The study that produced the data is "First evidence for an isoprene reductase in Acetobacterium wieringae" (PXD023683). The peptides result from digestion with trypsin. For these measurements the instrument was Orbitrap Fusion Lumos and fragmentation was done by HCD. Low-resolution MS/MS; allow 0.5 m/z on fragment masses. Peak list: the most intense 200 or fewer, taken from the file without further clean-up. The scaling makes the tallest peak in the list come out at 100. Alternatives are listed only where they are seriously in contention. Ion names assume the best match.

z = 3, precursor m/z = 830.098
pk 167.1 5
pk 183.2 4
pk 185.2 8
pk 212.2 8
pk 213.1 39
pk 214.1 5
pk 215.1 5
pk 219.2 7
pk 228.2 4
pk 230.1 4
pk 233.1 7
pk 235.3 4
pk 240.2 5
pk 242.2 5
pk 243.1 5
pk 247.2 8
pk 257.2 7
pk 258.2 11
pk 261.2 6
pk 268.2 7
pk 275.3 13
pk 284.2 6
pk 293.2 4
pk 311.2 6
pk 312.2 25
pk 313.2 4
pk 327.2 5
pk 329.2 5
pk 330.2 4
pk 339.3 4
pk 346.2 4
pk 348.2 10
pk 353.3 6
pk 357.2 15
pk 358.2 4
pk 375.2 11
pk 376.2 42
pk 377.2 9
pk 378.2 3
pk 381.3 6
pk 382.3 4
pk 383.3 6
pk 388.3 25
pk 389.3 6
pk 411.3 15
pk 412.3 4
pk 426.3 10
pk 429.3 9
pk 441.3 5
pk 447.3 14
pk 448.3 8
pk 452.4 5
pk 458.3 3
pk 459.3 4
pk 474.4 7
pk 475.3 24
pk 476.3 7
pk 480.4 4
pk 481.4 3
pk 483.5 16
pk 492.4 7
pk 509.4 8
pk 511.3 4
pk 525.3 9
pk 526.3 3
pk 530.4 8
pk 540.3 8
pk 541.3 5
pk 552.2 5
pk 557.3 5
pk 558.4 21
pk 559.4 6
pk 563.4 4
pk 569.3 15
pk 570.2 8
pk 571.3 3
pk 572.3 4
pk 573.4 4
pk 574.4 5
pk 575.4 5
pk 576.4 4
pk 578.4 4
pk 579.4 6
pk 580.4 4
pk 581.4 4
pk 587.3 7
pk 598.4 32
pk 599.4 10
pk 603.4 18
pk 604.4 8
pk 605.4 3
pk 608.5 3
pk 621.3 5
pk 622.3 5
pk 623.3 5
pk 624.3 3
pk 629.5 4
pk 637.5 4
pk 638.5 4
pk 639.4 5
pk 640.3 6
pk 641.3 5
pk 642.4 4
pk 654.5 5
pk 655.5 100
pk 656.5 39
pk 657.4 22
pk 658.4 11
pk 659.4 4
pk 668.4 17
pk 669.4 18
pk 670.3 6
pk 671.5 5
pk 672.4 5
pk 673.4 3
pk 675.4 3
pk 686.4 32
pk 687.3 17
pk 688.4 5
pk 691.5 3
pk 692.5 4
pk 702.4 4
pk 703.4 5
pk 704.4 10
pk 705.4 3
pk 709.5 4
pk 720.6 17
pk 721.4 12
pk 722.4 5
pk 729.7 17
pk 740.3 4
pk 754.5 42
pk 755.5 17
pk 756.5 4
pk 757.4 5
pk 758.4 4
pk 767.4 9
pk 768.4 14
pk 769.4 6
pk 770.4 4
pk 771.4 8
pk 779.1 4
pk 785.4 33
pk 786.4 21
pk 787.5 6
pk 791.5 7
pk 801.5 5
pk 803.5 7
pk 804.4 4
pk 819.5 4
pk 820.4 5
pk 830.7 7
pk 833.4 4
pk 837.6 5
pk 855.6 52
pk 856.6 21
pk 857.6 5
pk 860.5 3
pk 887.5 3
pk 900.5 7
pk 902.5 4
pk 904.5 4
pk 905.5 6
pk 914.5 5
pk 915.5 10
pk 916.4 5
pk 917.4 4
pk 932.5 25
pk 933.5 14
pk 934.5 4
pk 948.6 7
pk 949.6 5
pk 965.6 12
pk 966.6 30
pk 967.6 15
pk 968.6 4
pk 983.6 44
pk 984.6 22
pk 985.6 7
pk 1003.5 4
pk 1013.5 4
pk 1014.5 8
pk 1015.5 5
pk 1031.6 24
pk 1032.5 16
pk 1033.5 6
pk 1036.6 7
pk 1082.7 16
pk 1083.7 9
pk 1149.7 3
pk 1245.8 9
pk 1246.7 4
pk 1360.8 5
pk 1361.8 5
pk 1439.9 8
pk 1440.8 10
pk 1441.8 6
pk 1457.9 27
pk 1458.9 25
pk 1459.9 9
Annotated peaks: 275.3 -> y2 | 388.3 -> y3 | 598.4 -> y5 | 655.5 -> y6 | 754.5 -> y7 | 855.6 -> y8 | 983.6 -> y9 | 1082.7 -> y10 | 1245.8 -> y11 | 1360.8 -> y12 | 1457.9 -> y13 | 729.7 -> y13²⁺ | 261.2 -> b2 | 375.2 -> b3 | 587.3 -> b5 | 686.4 -> b6 | 785.4 -> b7 | 932.5 -> b8 | 1031.6 -> b9 | 258.2 -> y2-NH3 | 837.6 -> y8-H2O | 965.6 -> y9-H2O | 966.6 -> y9-NH3 | 1440.8 -> y13-NH3 | 720.6 -> y13-H2O²⁺ | 357.2 -> b3-H2O | 569.3 -> b5-H2O | 668.4 -> b6-H2O | 669.4 -> b6-NH3 | 767.4 -> b7-H2O | 768.4 -> b7-NH3 | 914.5 -> b8-H2O | 915.5 -> b8-NH3 | 1014.5 -> b9-NH3 | 233.1 -> a2 | 389.3 -> y3 isotope | 599.4 -> y5 isotope | 656.5 -> y6 isotope | 670.3 -> b6-NH3 isotope | 687.3 -> b6 isotope | 755.5 -> y7 isotope | 769.4 -> b7-NH3 isotope | 786.4 -> b7 isotope | 856.6 -> y8 isotope | 916.4 -> b8-NH3 isotope | 933.5 -> b8 isotope | 967.6 -> y9-NH3 isotope | 984.6 -> y9 isotope | 1015.5 -> b9-NH3 isotope | 1032.5 -> b9 isotope | 1083.7 -> y10 isotope | 1246.7 -> y11 isotope | 1361.8 -> y12 isotope | 1441.8 -> y13-NH3 isotope | 1458.9 -> y13 isotope
Putative peptide: EMNPDVVFVPDYVQTVGPILQK, probability 0.99
Modified residues: none
Formula: C114H178N26O34S
Theoretical neutral mass: 2487.2719 Da
Matched intensity: 51%
Bonds covered: 17 of 21
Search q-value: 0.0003
Neutral mass: 2487.272 Da
Residues the ladder does not order: E1-M2, P4-D5, P18-I19, Q21-K22